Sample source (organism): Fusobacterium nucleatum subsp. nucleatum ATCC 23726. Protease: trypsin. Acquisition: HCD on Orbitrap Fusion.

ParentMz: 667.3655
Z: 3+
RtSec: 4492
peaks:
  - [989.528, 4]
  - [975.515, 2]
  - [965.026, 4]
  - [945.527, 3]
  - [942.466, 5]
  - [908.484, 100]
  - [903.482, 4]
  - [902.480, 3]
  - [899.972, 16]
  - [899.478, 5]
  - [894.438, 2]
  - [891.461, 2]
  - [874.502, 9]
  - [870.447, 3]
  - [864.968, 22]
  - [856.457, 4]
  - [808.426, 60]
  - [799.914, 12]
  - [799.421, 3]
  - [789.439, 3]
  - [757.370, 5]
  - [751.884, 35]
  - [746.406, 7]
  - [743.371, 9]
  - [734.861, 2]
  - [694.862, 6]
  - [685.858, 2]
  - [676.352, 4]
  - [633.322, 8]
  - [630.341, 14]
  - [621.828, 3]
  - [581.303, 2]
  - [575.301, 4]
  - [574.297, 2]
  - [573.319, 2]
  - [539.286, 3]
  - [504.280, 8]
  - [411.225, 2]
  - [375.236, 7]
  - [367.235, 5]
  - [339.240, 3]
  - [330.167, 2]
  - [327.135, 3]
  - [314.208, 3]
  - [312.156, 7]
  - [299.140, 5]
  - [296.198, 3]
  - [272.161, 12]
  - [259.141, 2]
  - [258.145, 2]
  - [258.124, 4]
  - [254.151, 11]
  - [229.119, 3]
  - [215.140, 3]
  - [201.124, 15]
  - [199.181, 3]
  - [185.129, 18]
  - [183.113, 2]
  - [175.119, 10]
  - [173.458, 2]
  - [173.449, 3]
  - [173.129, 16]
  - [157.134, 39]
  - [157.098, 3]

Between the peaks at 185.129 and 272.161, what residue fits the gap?
The difference is 87.032, which corresponds to serine (S), residue mass 87.032.

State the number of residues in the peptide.
Length: 17 residues.

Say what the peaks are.
175.119 is y1 +R | 375.236 is y3 +VT | 504.280 is y4 +E | 633.322 is y5 +E | 746.406 is y6 +L | 874.502 is y7 +K | 989.528 is y8 +D | 573.319 is y9^2+ +R | 630.341 is y10^2+ +N | 694.862 is y11^2+ +E | 751.884 is y12^2+ +N | 808.426 is y13^2+ +L | 864.968 is y14^2+ +I | 908.484 is y15^2+ +S | 965.026 is y16^2+ +L | 185.129 is b2 +AL | 272.161 is b3 +S | 259.141 is y2-NH3 | 621.828 is y10-NH3^2+ | 685.858 is y11-H2O^2+ | 743.371 is y12-NH3^2+ | 799.421 is y13-H2O^2+ | 799.914 is y13-NH3^2+ | 856.457 is y14-NH3^2+ | 899.478 is y15-H2O^2+ | 899.972 is y15-NH3^2+ | 254.151 is b3-H2O | 367.235 is b4-H2O | 157.134 is a2 | 173.129 is internal LS-CO | 183.113 is internal LS-H2O | 201.124 is internal LS | 229.119 is internal EV | 296.198 is internal LSI-H2O | 312.156 is internal EVT-H2O | 314.208 is internal LSI | 330.167 is internal EVT

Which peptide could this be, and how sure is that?
1. ALSILNENRDKLEEVTR	very high